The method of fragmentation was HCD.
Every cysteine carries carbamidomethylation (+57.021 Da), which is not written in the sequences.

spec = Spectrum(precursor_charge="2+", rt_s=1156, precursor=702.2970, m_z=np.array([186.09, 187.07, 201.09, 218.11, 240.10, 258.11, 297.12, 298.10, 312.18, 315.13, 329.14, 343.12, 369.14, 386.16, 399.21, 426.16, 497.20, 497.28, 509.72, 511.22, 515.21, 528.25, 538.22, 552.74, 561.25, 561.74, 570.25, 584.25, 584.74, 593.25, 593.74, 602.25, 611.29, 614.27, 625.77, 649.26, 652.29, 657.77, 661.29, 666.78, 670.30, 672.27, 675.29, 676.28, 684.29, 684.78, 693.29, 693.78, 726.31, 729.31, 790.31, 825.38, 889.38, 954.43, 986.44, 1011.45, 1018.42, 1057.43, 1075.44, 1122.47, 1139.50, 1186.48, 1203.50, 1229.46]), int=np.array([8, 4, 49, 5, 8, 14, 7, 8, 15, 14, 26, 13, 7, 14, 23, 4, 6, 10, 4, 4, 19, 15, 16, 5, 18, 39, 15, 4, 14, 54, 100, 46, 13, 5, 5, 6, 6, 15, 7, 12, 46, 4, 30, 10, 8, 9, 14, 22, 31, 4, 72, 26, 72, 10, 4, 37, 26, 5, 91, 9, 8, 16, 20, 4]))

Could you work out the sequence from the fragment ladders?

The precursor appears at m/z 702.2970 with charge 2+; its neutral mass is 1402.579 Da.

Starting from water plus a proton (19.018), the y series reads from the C-terminus:
y2 312.18: +293.16 = a gap, perhaps H + R
y3 399.21: +87.03 = S
y4 528.25: +129.04 = E
y5 675.29: +147.04 = M(+15.99)
y6 790.31: +115.02 = D
y7 889.38: +99.07 = V
y8 1018.42: +129.04 = E
y9 1075.44: +57.02 = G
y10 1203.50: +128.06 = Q
Delta mass, final y ion to intact peptide (MH+): 200.09 = a gap, perhaps A + E

b series from the N-terminal end, starting value H+ (1.007):
b2 201.09: +200.08 = a gap, perhaps A + E
b3 329.14: +128.05 = Q
b4 386.16: +57.02 = G
b5 515.21: +129.05 = E
b6 614.27: +99.06 = V
b7 729.31: +115.04 = D

These steps get as far as (200.08 Da)QGEVDM(ox)ES(293.16 Da), leaving the gaps open.

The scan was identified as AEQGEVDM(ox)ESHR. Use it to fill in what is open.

The gap of 200.08 is AE, calculated 200.080.
The gap of 293.16 is HR, calculated 293.160.
The whole peptide comes to 1402.578 Da, against 1402.579 measured.

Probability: 99%
Peak assignments: y2 312.18; y3 399.21; y4 528.25; y5 675.29; y6 790.31; y7 889.38; y8 1018.42; y8²⁺ 509.72; y9 1075.44; y9²⁺ 538.22; y10 1203.50; y10²⁺ 602.25; y11²⁺ 666.78; b2 201.09; b3 329.14; b4 386.16; b5 515.21; b6 614.27; b7 729.31; y5-CH4SO 611.29; y6-CH4SO 726.31; y7-CH4SO 825.38; y8-CH4SO 954.43; y9-CH4SO 1011.45; y9-H2O 1057.43; y10-CH4SO 1139.50; y10-NH3 1186.48; y10-CH4SO²⁺ 570.25; y10-H2O²⁺ 593.25; y10-NH3²⁺ 593.74; y11-H2O²⁺ 657.77; b4-NH3 369.14; b5-H2O 497.20; precursor-CH4SO²⁺ 670.30; precursor-H2O²⁺ 693.29; precursor-NH3²⁺ 693.78; internal-QG 186.09; internal-GE 187.07; internal-EQ-H2O 240.10; internal-EQ 258.11; internal-EQG-H2O 297.12; internal-EQG 315.13